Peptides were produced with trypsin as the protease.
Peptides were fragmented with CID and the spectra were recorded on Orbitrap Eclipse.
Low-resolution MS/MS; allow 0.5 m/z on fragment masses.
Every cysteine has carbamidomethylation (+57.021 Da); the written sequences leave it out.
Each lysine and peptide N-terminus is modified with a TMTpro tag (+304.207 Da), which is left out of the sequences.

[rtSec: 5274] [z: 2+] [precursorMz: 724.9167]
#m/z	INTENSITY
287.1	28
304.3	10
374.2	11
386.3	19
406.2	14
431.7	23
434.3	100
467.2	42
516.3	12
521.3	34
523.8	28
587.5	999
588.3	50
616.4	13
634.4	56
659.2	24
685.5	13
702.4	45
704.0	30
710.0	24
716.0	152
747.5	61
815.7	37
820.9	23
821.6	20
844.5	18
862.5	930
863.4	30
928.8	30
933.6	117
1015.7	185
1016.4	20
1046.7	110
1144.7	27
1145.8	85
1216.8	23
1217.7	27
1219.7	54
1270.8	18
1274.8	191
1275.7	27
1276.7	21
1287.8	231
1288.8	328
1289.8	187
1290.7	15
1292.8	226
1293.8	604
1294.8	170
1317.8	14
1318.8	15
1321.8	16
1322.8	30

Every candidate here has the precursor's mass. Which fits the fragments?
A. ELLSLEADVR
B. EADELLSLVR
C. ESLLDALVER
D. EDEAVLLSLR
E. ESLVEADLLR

ESLLDALVER, labeled C. A count of matched b and y ions gives 5 for A, 5 for B, 16 for C, 4 for D and 12 for E.

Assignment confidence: 99%
Peak assignments: 287.1: y2-17; 304.3: y2; 434.3: b1; 516.3: y4; 521.3: b2; 587.5: y5; 588.3: y5+i; 616.4: b3-18; 634.4: b3; 702.4: y6; 716.0: parent-18(2+); 747.5: b4; 815.7: y7; 862.5: b5; 863.4: b5+i; 933.6: b6; 1015.7: y9; 1046.7: b7; 1145.8: b8; 1274.8: b9; 1275.7: b9+i